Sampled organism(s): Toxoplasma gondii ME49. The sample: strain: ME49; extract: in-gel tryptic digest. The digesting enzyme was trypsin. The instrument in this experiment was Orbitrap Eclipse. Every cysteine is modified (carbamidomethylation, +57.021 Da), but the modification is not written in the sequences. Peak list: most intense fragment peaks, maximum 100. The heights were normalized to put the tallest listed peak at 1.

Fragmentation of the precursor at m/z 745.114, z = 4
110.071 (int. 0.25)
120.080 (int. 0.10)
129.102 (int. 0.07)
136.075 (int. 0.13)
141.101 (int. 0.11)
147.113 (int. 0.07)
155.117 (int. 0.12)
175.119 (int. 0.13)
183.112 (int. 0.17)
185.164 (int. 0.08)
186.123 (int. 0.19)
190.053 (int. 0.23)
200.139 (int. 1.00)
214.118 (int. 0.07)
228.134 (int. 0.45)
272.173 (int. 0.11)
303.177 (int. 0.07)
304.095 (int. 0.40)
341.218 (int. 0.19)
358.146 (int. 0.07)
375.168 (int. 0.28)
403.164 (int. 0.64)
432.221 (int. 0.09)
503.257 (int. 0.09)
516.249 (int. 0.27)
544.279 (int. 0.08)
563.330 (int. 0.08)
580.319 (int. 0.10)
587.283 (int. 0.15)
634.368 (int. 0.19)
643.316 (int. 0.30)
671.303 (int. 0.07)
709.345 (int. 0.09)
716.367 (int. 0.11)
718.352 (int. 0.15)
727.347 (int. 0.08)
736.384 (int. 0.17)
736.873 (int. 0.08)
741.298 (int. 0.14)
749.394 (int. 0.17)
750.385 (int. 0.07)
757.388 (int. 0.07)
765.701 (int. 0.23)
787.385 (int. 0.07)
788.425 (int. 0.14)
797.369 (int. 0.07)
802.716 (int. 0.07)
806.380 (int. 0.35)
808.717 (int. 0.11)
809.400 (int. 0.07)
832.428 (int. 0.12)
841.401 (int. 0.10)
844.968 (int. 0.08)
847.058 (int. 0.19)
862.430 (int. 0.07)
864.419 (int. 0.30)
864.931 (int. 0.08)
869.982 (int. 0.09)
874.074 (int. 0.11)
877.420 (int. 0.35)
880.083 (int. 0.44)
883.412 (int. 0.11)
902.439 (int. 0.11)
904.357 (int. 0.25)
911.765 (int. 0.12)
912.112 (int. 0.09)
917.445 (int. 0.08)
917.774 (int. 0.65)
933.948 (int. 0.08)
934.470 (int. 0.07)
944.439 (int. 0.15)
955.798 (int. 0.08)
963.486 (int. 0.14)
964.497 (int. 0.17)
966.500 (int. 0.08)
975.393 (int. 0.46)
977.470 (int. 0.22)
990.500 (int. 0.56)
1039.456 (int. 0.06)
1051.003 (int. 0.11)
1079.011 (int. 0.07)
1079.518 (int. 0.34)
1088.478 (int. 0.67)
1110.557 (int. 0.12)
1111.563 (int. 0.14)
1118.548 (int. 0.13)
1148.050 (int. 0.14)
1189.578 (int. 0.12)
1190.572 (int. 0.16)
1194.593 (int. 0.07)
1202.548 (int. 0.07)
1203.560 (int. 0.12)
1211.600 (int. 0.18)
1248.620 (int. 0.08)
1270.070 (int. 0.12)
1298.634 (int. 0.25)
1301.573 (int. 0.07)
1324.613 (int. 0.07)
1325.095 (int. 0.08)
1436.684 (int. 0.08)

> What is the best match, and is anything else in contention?
1) NLIVDEHGFSHGVHHSTFVDDAQIFR - 0.99

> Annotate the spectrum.
200.139 (a2), 228.134 (b2), 864.419 (y7), 110.071 (immonium H), 1298.634 (y11), 634.368 (y5), 341.218 (b3), 1211.600 (y10), 749.394 (y6), 964.497 (y8 M+1), 718.352 (y12(2+)), 1111.563 (y9 M+1), 963.486 (y8), 175.119 (y1), 1203.560 (y21-17(2+)), 1110.557 (y9), 120.080 (immonium F), 709.345 (y12-18(2+)), 563.330 (y4), 917.445 (y24(3+)), 864.931 (y15(2+)), 1079.011 (y19(2+))

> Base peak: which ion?
The signal at m/z 200.139 corresponds to a2, namely the first 2 residues (NL), charge 1+, minus CO.

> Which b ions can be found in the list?
b2 and b3.

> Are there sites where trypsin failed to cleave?
None.